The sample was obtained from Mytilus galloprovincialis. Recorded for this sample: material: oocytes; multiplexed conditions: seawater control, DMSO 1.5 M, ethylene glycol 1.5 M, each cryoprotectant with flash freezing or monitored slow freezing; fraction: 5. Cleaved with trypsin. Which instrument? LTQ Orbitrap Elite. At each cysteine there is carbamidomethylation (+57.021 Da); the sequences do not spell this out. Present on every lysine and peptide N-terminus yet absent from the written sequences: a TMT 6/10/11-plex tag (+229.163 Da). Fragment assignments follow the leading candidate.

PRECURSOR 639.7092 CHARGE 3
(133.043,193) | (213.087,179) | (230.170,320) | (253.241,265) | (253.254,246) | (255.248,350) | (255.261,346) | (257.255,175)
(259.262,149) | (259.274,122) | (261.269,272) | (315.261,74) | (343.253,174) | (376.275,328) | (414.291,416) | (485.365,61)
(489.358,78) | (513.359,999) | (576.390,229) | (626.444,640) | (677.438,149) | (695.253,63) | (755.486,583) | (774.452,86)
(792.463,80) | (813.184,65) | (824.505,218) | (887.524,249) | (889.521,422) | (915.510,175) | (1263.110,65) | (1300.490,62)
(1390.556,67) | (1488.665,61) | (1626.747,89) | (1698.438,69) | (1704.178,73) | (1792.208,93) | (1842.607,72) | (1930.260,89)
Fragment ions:
133.04 imm C(cam)
213.09 PD internal
230.17 intact tag
315.26 a1
343.25 b1
376.28 y1
414.29 b2
485.37 a3
489.36 y2
513.36 b3
576.39 y3
626.44 b4
677.44 y4
755.49 b5
774.45 y5-H2O
792.46 y5
887.52 a6
889.52 y6
915.51 b6
ID: LAVIECIPDTSLK, probability 99%
Formula: C80[13C]8H151N17[15N]2O25S | Calculated monoisotopic mass: 1916.1058 Da | Matched intensity: 64% | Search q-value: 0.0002 | Protein: Thioredoxin domain-containing protein (MGAL_10B036337, A0A8B6BLQ8) | Observed mass: 1916.106 Da